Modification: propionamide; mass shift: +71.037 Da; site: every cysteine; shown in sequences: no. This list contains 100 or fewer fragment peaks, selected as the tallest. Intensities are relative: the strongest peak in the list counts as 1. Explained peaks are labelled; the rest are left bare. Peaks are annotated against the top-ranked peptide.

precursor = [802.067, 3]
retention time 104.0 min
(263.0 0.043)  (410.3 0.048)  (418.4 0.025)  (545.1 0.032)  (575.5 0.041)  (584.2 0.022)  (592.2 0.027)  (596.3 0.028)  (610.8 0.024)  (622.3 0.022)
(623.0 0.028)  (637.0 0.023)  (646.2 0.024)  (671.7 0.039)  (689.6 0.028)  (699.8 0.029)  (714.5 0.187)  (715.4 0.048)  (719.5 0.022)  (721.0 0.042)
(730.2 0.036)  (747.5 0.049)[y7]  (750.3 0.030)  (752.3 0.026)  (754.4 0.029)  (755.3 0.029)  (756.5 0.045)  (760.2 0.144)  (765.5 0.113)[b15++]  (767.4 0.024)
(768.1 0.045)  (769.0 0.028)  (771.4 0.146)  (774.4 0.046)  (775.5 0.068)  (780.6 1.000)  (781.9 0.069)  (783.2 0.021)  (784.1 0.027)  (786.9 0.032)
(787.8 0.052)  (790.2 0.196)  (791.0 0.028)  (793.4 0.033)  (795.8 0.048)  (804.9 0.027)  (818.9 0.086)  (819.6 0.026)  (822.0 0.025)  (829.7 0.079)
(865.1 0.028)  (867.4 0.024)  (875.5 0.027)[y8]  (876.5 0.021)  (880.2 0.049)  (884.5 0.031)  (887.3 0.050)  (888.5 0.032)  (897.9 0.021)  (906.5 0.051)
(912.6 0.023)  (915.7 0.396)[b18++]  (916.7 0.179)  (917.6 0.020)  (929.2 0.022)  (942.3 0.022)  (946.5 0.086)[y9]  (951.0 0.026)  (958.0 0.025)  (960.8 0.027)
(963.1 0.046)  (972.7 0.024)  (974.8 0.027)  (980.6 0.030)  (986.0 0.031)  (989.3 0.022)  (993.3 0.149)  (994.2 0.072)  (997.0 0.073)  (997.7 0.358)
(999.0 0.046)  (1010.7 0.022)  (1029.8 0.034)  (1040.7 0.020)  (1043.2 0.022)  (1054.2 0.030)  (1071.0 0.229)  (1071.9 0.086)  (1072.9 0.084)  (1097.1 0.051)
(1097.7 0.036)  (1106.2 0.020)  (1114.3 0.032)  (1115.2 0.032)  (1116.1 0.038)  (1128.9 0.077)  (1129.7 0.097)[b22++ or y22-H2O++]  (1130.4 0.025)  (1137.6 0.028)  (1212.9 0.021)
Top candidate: KDNVTIDEGAAESQAQTALDSLK (firm)
Modifications: none
Formula: C99H166N28O41
Share of listed intensity explained: 12%
Bonds covered: 4 of 22
From protein: peptidylprolyl isomerase (CPZ25_009215, A0A4P9C9R7)
Position in protein: 101-123
Organism: Eubacterium maltosivorans
Order not shown by the fragments: K1-Q14, T17-A18, L19-K23

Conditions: Material from Eubacterium maltosivorans was analysed. Cells harvested at late exponential phase; in-stage-tip preparation with DTT reduction, acrylamide alkylation, on-tip trypsin digestion on C18 membranes; nanoLC-MS/MS on an LTQ-Orbitrap XL. Sample conditions: material: cells; time: late exponential phase. Protease: trypsin. Frag. method: CID. Fragments were measured at unit resolution, so match them within 0.5 m/z.